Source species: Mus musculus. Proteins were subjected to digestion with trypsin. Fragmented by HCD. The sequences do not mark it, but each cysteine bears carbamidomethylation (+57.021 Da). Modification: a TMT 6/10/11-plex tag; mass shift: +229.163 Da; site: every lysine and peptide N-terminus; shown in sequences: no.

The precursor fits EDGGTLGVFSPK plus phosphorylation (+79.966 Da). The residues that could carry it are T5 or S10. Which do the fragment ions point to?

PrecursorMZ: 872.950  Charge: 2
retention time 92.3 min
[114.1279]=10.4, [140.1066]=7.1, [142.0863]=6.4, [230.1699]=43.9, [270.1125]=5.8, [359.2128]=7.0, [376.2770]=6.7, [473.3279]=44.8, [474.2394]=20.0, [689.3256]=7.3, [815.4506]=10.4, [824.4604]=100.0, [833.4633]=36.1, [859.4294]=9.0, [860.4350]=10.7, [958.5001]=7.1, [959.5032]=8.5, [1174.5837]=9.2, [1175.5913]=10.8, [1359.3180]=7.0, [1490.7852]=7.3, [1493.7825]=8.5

S10 fits b5 at 689.3256, b7 at 859.4294 and b8 at 958.5001; the alternative, T5, fails to. Site assignment: S10 (EDGGTLGVFS[Phospho]PK).

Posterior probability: 99%
Matched peaks:
mz,ion
230.1699,whole tag
359.2128,b1
376.2770,y1
473.3279,y2
474.2394,b2
689.3256,b5
859.4294,b7
958.5001,b8
959.5032,b8 M+1
1174.5837,b10-H3PO4
1175.5913,b10-H3PO4 M+1